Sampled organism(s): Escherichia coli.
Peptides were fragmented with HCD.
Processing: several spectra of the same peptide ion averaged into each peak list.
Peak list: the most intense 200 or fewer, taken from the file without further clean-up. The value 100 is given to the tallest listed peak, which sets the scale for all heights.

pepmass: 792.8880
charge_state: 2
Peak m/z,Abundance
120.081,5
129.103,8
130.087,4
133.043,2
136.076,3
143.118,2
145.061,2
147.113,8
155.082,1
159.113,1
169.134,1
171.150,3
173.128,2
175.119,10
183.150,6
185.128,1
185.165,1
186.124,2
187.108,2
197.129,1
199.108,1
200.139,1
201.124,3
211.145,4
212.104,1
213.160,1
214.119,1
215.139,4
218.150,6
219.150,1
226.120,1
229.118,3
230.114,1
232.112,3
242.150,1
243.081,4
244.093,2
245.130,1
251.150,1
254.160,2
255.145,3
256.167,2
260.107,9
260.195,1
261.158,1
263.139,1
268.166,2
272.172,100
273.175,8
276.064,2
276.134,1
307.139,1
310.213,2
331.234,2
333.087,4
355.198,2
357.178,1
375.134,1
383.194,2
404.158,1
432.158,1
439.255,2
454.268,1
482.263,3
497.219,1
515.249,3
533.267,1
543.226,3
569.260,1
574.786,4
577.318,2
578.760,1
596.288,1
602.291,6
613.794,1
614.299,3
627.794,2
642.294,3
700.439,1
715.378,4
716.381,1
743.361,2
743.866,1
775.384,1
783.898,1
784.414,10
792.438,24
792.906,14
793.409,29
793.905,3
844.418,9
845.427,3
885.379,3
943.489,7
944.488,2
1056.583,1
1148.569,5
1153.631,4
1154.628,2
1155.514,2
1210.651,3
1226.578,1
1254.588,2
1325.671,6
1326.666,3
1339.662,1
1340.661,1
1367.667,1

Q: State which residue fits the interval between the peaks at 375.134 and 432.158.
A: Difference 57.024, in line with glycine (G) (residue mass 57.021).

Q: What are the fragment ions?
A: 133.043 [immonium C(cam)], 145.061 [SG internal], 155.082 [GP internal], 173.128 [IS-CO internal], 175.119 [y1], 183.150 [PI-CO internal], 185.165 [IV-CO internal], 201.124 [IS internal], 211.145 [PI internal], 213.160 [IV internal], 229.118 [VE internal], 232.112 [a2], 244.093 [GAD internal], 254.160 [y2-H2O], 255.145 [y2-NH3], 260.107 [b2], 268.166 [GPI internal], 272.172 [y2], 273.175 [y2 M+1], 276.064 [C[Carbamidomethyl]N[Deamidated] internal], 310.213 [PIV internal], 333.087 [C[Carbamidomethyl]N[Deamidated]G internal], 375.134 [b3], 383.194 [N[Deamidated]GPI internal], 404.158 [a4], 432.158 [b4], 439.255 [PIVE internal], 577.318 [y11^2], 602.291 [y6], 614.299 [a6], 642.294 [b6], 715.378 [y7], 716.381 [y7 M+1], 743.361 [y14^2], 743.866 [y14^2 M+1], 783.898 [precursor-H2O^2], 844.418 [y8], 845.427 [y8 M+1], 943.489 [y9], 944.488 [y9 M+1], 1056.583 [y10], 1153.631 [y11], 1154.628 [y11 M+1], 1210.651 [y12], 1325.671 [y13], 1326.666 [y13 M+1]

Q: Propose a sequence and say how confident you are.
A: VC[Carbamidomethyl]N[Deamidated]GPIVEISGADPR
Match confidence: 99%
Next best: -

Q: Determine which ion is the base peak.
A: The ion y2 gives the peak at m/z 272.172; it corresponds to the last 2 residues (PR), charge 1+.

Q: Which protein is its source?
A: Endolytic peptidoglycan transglycosylase RlpA (rlpA, P10100), residues 35 to 49.

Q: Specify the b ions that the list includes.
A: b2, b3, b4 and b6.

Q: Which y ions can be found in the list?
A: y1, y2, y6, y7, y8, y9, y10, y11, y12, y13 and y14.